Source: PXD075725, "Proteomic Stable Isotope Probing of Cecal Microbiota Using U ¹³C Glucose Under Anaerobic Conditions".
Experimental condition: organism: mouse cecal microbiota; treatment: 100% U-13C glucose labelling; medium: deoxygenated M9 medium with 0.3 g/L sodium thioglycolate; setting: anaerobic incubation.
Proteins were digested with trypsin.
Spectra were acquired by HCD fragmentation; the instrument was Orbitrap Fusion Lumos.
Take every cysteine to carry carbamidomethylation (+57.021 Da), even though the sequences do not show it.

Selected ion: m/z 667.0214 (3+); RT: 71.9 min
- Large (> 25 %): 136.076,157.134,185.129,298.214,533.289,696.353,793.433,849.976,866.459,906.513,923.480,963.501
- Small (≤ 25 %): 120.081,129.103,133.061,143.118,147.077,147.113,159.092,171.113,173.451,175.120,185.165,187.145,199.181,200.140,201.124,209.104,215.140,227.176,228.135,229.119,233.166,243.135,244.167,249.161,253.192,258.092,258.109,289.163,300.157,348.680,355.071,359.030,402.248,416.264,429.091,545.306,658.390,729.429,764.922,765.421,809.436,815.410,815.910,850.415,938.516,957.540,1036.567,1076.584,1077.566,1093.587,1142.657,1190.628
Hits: {"MKQEYLLGIGGIYMLNR": "99%"}
Mods: none | Molecular formula: C90H147N23O24S2 | Theoretical neutral mass: 1998.0431 Da | Precursor error: -0.4 ppm | Explained intensity: 50% | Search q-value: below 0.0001
Labelled peaks:
136.076 imm(Y)
143.118 int LG-CO
171.113 int LG
175.120 y1
199.181 int LL-CO
200.140 int LN-CO
227.176 int LL
228.135 int LN
258.109 int QE
289.163 y2
348.680 y5²⁺
402.248 y3
533.289 y4
696.353 y5
809.436 y6
866.459 y7
923.480 y8
963.501 b8
1036.567 y9
1076.584 b9
1093.587 y10
1190.628 b11
Further peaks fit a co-eluting peptide: ALLLGSGELGKEVALELQR, 3+, precursor 666.05. Ions: b2 185.129, b3 298.214, y3 416.264, y4 545.306, y5 658.390, y6 729.429, y8 957.540, y10 1142.657